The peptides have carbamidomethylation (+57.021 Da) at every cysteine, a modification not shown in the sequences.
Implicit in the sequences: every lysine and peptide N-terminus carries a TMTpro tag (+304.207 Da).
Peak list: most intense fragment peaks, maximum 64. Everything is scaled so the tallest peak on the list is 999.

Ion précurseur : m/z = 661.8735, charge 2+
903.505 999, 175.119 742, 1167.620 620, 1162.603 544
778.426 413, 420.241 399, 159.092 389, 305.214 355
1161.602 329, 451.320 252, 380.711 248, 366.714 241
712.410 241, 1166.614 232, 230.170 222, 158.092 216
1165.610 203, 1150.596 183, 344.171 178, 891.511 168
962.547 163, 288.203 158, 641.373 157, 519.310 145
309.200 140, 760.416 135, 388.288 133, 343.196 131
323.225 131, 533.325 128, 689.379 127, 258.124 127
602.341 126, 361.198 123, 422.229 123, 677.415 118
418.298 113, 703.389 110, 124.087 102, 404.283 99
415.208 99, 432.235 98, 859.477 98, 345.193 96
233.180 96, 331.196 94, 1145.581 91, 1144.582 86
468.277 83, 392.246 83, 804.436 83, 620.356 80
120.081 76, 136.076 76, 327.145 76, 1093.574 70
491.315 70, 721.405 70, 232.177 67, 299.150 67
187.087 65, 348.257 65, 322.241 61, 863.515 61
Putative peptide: DVTTGIAWR, probability 0.99
Mods: only the fixed ones | Chemical formula: C53[13C]7H96N14[15N]2O17 | Bond coverage: 8 of 8 | Observed mass: 1321.732 Da | Stretches of unproven order: none
Peak assignments:
903.505 999 [y8], 175.119 742 [y1], 1167.620 620 [none], 1162.603 544 [none]
778.426 413 [b5], 420.241 399 [b1], 159.092 389 [immonium W], 305.214 355 [whole tag]
1161.602 329 [none], 451.320 252 [none], 380.711 248 [none], 366.714 241 [none]
712.410 241 [none], 1166.614 232 [none], 230.170 222 [none], 158.092 216 [y1-NH3]
1165.610 203 [none], 1150.596 183 [none], 344.171 178 [y2-NH3], 891.511 168 [b6]
962.547 163 [b7], 288.203 158 [none], 641.373 157 [none], 519.310 145 [b2]
309.200 140 [none], 760.416 135 [b5-H2O], 388.288 133 [none], 343.196 131 [y6-H2O 2+]
323.225 131 [none], 533.325 128 [none], 689.379 127 [none], 258.124 127 [int. AW]
602.341 126 [y5], 361.198 123 [y2], 422.229 123 [none], 677.415 118 [none]
418.298 113 [none], 703.389 110 [y6], 124.087 102 [none], 404.283 99 [none]
415.208 99 [y3-NH3], 432.235 98 [y3], 859.477 98 [none], 345.193 96 [none]
233.180 96 [none], 331.196 94 [none], 1145.581 91 [none], 1144.582 86 [none]
468.277 83 [none], 392.246 83 [a1], 804.436 83 [y7], 620.356 80 [b3]
120.081 76 [none], 136.076 76 [none], 327.145 76 [none], 1093.574 70 [none]
491.315 70 [a2], 721.405 70 [b4], 232.177 67 [none], 299.150 67 [none]
187.087 65 [none], 348.257 65 [none], 322.241 61 [none], 863.515 61 [a6]

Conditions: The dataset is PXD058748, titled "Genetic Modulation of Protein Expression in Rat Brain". The sample is from Rattus norvegicus. Whole brain lysed in urea, Lys-C and trypsin digestion, 11-plex or 16-plex TMT labelling, offline basic reversed-phase fractionation, acidic LC-MS/MS on Orbitrap Fusion. Conditions of this sample: material: whole brain. The protease here was trypsin. Spectra were recorded on Orbitrap Fusion using HCD fragmentation.